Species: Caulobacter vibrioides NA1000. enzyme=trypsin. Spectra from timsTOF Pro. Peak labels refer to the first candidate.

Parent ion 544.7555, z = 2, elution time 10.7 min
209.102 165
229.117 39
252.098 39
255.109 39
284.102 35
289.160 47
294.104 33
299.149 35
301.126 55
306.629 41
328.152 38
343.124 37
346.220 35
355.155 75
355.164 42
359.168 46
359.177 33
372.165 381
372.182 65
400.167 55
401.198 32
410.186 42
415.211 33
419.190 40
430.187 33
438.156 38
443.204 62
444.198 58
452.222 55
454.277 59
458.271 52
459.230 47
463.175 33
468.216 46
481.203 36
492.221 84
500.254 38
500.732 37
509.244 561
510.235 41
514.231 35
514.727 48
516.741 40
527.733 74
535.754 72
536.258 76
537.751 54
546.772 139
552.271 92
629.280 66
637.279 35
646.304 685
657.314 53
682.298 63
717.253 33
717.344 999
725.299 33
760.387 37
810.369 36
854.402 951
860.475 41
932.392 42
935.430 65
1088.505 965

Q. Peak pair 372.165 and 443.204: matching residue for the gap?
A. The residue matching the gap of 71.039 is alanine (A), residue mass 71.037.

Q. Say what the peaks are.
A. y2+ at 289.160, y3+ at 452.222, y4+ at 509.244, y5+ at 646.304, y6+ at 717.344, y6++ at 359.177, y7+ at 854.402, b3+ at 372.165, b4+ at 443.204, b6+ at 637.279, y4-NH3+ at 492.221, y5-NH3+ at 629.280, y7-NH3++ at 419.190, y8-NH3++ at 500.732, a4+ at 415.211, parent-H2O++ at 535.754, parent+ at 1088.505, int HA at 209.102, int YH at 301.126, parent-H2O++ isotope at 536.258

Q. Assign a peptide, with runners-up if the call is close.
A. AYHAHGYNR (prob. 0.99)